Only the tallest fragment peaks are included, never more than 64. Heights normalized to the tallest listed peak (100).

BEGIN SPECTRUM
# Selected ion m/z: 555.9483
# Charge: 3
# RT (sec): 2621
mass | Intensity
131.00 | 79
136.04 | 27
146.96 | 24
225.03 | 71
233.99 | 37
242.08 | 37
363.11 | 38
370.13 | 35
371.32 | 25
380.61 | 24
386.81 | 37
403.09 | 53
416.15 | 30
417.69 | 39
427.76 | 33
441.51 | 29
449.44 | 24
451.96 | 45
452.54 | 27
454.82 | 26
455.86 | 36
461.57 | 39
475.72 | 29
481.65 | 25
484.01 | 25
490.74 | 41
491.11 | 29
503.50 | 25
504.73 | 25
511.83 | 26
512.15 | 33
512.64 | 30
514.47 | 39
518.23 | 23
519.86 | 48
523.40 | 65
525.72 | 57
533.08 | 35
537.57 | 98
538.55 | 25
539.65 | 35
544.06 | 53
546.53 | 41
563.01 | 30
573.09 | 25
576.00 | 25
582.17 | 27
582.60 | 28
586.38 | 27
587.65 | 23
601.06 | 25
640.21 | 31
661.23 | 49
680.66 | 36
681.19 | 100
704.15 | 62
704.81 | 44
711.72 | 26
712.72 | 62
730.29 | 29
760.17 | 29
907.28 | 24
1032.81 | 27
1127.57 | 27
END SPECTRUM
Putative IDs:
- LQNM(+15.99)GAQM(+15.99)VKEVASK (firm, 99%)
PTMs: oxidation on M4 and oxidation on M8; Molecular formula: C68H120N20O24S2; Mass error: +0.3 ppm; Backbone bonds with an ion: 8 of 14; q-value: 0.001; From protein: Chaperonin GroEL (groEL, Q0KDR7); Order taken from the database: L1-Q2, N3-M4, G5-Q7, M8-V9, E11-V12
Matched peaks: 146.96 is y1, 233.99 is y2, 533.08 is y5, 661.23 is y6, 907.28 is y8, 582.60 is y11²⁺, 712.72 is y13²⁺, 475.72 is y13³⁺, 242.08 is b2, 503.50 is b9²⁺, 681.19 is b12²⁺, 380.61 is y7²⁺ or b7²⁺, 518.23 is y9²⁺ or y14³⁺, 760.17 is b14²⁺ or y7

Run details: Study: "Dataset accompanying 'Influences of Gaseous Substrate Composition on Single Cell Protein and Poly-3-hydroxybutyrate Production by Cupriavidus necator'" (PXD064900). Origin (species): Cupriavidus necator H16. Cupriavidus necator was grown in bioreactors on different H2:CO2 gas ratios (1:1, 3:1, 8:1) to study single cell protein and PHB production. Cell pellets were sampled on days 0, 1 and 7 for label-free proteomics to compare protein expression across gas ratios and time. Conditions of this sample: strain: H16 (ATCC 17699); material: cell pellet; medium: defined minimal medium DSM 55 modified. The protease used was trypsin. The instrument used was Orbitrap Fusion Lumos. Low-resolution MS/MS; allow 0.5 m/z on fragment masses.